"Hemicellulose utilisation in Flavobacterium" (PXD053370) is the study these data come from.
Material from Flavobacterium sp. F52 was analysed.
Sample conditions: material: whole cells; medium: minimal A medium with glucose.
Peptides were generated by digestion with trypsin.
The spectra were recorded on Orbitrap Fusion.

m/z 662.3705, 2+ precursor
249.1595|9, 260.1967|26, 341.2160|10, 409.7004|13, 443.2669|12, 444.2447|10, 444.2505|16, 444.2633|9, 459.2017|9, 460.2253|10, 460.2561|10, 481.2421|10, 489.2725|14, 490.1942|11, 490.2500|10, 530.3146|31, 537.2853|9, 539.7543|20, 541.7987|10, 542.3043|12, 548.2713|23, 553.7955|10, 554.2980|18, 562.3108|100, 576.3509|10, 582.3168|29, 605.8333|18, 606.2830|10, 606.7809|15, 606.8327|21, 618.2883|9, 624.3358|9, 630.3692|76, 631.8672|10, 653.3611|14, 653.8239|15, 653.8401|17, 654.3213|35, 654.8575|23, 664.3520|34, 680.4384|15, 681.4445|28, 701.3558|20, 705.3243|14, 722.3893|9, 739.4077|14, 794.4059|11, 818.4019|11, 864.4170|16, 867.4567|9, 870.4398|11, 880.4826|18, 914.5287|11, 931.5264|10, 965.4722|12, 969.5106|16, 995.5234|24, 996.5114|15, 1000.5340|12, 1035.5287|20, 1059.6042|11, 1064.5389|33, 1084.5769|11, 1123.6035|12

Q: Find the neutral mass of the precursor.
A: A neutral mass of 1322.726 Da follows from (m/z − 1.00728) × 2.

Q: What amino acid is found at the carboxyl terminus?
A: K, lysine.

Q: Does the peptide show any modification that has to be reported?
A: Yes; oxidation on M6.

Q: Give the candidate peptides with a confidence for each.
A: SIKDNM[+15.9949]LFVLK, near certain, 99%

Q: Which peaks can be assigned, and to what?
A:
y2	260.20
b7^2	409.70
b4	444.24
internal DNM[+15.9949]L	490.19
y9-64^2	530.31
y9-17^2	553.80
y9^2	562.31
precursor-64^2	630.37
precursor-18^2	653.36
b6	705.32
b7	818.40
y7	880.48
y8-64	931.53
b8	965.47
y8	995.52
b9	1064.54
y9	1123.60

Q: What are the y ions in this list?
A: y2, y7, y8 and y9.

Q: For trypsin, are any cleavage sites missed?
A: 1 missed, following K3.

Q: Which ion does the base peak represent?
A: m/z 562.3108 is labelled y9^2, which refers to the last 9 residues (KDNMLFVLK), charge 2+.

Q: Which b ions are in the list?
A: b4, b6, b7, b8 and b9.